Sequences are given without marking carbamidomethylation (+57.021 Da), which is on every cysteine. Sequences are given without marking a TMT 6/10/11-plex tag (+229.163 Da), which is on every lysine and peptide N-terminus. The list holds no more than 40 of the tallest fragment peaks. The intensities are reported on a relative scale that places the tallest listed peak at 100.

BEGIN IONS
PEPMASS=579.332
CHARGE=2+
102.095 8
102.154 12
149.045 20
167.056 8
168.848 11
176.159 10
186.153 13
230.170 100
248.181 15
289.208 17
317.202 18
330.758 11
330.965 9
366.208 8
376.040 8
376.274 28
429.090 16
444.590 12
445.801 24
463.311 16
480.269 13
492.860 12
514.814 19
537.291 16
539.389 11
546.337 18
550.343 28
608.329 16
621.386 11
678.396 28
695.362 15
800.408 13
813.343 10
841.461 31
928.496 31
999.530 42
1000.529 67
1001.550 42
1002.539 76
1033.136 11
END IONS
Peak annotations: 230.17 [whole tag]; 289.21 [a1]; 317.20 [b1]; 376.27 [y1]; 463.31 [y2]; 480.27 [b2]; 537.29 [b3]; 550.34 [y3]; 608.33 [b4]; 621.39 [y4]; 678.40 [y5]; 695.36 [b5]; 841.46 [y6]
Suggested sequence: SYGASSK
How sure: 0.99
Mods: only the fixed ones; Explained intensity: 38%; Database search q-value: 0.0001; Precursor neutral mass: 1156.649 Da; Residues the ladder does not order: none

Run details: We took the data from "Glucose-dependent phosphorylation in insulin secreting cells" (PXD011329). Derived from Rattus norvegicus. Enzymatic digestion was performed using trypsin. Source instrument: LTQ Orbitrap Elite.